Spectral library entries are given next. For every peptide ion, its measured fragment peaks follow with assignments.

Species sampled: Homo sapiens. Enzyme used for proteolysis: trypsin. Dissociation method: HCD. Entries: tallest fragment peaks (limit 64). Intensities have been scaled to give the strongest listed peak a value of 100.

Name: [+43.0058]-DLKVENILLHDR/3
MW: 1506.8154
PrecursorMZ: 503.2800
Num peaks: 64
110.072 22 H immonium
115.087 22
120.081 90
129.103 100
130.066 5
130.087 11
131.045 5 a1
136.076 19
141.102 6
143.082 15
147.113 15
157.097 16
158.093 6 y1-NH3
159.092 11
167.055 7
167.081 8
169.098 7
175.119 69 y1
185.092 11
186.124 27
201.123 18
214.103 12 y3^2+
226.119 9
229.118 7
233.165 7
242.186 6
244.129 10 a2
246.126 13
251.149 8
253.093 6
256.165 24
260.197 6
261.158 9
266.149 10
270.649 8 y4^2+
290.146 15 y2
299.062 14
327.202 13
332.193 9
343.161 8 internal-VEN
357.214 5 internal-KVE
367.202 10
385.208 6
410.181 7 y3-NH3
427.205 49 y3
443.225 9
454.227 7
499.288 6 b4
523.262 5 y4-NH3
540.289 80 y4
567.315 6
584.341 7
585.330 5
628.329 7 b5
653.373 50 y5
663.357 7
697.424 5
699.364 6
725.343 9 b6-NH3
733.375 11
742.371 8 b6
793.487 11
880.507 8 y7
1009.534 7 y8
How sure: 99%

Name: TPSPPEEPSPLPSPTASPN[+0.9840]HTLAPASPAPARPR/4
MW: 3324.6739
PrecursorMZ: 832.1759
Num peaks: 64
110.071 14 H immonium
116.071 7
120.081 7
136.076 8
147.113 12
157.097 23 internal-PS-CO
167.082 10 internal-PS-H2O
175.119 24 y1
183.149 16
185.092 30 internal-PS
199.108 17 b2
264.135 10
286.141 7 b3
291.147 8
339.168 7
356.146 8 internal-PEE
383.195 11 b4
395.230 14 internal-PSPL
453.198 16 internal-PPEE
454.230 8 internal-PSPTA
510.293 8 y10^2+
540.233 10 internal-PEEPS
541.263 7 internal-PSPTAS
551.966 13 y16^3+
559.185 10
586.309 30
596.367 7 y5
609.292 10 b6
619.276 10
630.225 7
637.283 16 internal-PSPPEE
652.880 9 y13^2+
670.690 37 y20^3+
700.038 11
720.326 8 b7-H2O
721.405 62 y14^2+
738.331 35 b7
749.371 15
761.148 8
779.426 8
827.446 34 y16^2+
847.420 27
870.961 19 y17^2+
872.466 18
886.437 7
904.403 42 b9-H2O
906.482 14 y18^2+
913.388 8
922.417 45 b9
934.467 7
957.007 18 y19^2+
958.481 7
997.036 7
1005.529 52 y20^2+
1049.046 25 y21^2+
1076.458 7
1086.530 9
1088.571 14 y22-H2O^2+
1097.573 100 y22^2+
1104.562 8 a11
1105.561 9 a11 M+1
1115.555 8
1132.556 36 b11
1299.665 7
How sure: 95%

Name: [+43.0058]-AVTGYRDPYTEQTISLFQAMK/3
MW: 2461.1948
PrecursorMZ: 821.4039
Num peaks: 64
169.133 15
171.112 10
173.128 12 internal-VT-CO
175.119 19
183.149 9
186.123 14 a2
187.143 13
197.127 12
199.107 9
200.102 12 internal-QA
201.123 24 internal-VT
212.102 20 internal-QT-H2O
213.085 12 internal-DP
214.118 55 b2
221.127 14
227.102 10
228.133 10
230.113 10 internal-QT
231.096 13 internal-TE
240.097 9 internal-EQ-H2O
249.123 22
254.149 11
258.108 12 internal-EQ
276.132 13 internal-FQ
278.152 14 y2
297.155 13 b3-H2O
301.186 39
315.167 15 b3
341.144 9
347.169 12 internal-FQA
349.190 28 y3
350.221 31
354.174 13 b4-H2O
414.268 10
444.222 16
477.251 24 y4
547.285 11
624.316 41 y5
691.355 15 b6
737.398 22 y6
806.376 34 b7
824.433 100 y7
826.414 11
903.427 9 b8
937.520 35 y8
968.579 35
973.499 10
1012.482 10
1038.560 39 y9
1066.500 40 b9
1067.481 20
1069.641 21
1102.524 10
1125.521 10
1149.560 17 b20-H2O^2+
1150.534 13 b10-NH3
1166.599 10
1167.538 23 b10
1180.642 39
1211.524 9
1238.556 10
1296.575 26 b11
1424.619 9 b12
1507.655 9 b13-H2O
How sure: 99%